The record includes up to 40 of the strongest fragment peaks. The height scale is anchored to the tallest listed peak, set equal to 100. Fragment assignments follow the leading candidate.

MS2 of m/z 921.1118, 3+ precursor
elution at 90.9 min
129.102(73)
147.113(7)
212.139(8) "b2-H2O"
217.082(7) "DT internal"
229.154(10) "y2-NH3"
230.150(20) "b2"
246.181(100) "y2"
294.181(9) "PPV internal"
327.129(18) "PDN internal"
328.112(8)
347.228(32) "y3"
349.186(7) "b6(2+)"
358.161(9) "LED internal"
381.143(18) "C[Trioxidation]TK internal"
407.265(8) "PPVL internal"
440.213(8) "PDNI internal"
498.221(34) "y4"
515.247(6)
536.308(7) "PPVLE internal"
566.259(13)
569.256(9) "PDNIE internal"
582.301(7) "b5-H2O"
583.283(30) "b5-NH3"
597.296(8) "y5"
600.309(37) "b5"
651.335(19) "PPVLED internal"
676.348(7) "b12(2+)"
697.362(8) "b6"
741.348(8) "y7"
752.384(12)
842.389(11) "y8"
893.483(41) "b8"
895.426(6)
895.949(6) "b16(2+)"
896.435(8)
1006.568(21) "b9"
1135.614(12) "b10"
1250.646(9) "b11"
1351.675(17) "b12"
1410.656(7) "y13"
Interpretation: KTQNQPPVLEDTPDNIETGSVC[Trioxidation]TKV [highly likely, 90%]
PTMs: trioxidation on C22; Share of listed intensity explained: 81%; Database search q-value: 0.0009; Protein match: Solute carrier family 23 member 1 (Slc23a1, Q9Z2J0); Residues: 581-605

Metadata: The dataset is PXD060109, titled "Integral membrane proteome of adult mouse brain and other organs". Biological source: Mus musculus. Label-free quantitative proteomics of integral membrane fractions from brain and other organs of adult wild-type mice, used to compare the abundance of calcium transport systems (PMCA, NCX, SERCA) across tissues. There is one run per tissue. Conditions of this sample: genotype: wild type; material: kidney; extract: integral membrane fraction (carbonate-extracted); time: adult. Protein digestion was performed with trypsin.